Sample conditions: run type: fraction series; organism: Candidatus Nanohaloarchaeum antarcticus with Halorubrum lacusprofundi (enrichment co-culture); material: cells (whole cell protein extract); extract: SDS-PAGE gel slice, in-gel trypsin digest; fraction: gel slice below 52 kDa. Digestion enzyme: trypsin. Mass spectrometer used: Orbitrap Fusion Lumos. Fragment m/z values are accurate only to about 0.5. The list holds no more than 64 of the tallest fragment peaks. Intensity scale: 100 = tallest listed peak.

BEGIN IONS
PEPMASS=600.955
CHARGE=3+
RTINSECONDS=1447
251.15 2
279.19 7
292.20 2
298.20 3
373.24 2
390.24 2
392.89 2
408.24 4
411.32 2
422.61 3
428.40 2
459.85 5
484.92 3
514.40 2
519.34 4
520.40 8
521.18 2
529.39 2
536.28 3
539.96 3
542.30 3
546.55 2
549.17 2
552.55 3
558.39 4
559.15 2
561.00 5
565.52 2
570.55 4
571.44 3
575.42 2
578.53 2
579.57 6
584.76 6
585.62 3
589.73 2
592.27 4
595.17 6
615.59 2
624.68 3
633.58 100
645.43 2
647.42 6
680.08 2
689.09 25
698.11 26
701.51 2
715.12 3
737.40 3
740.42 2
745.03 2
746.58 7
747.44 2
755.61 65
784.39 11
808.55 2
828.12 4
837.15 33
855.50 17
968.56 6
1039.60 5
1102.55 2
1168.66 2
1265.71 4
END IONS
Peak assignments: 390.24 is y3+ | 519.34 is y4+ | 647.42 is y5+ | 784.39 is y6+ | 855.50 is y7+ | 968.56 is y8+ | 484.92 is y8++ | 1039.60 is y9+ | 520.40 is y9++ | 1168.66 is y10+ | 584.76 is y10++ | 1265.71 is y11+ | 633.58 is y11++ | 698.11 is y12++ | 755.61 is y13++ | 837.15 is y14++ | 292.20 is b3+ | 536.28 is b5+ | 689.09 is y12-H2O++ | 408.24 is b8-H2O++
Shortlist:
1. GAYDEPEAIAHKEQSR 0.99
Theoretical neutral mass: 1799.8438 Da
Intensity explained: 72%
Backbone bonds with an ion: 12 of 15
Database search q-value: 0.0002
Order not shown by the fragments: G1-A2, Q14-R16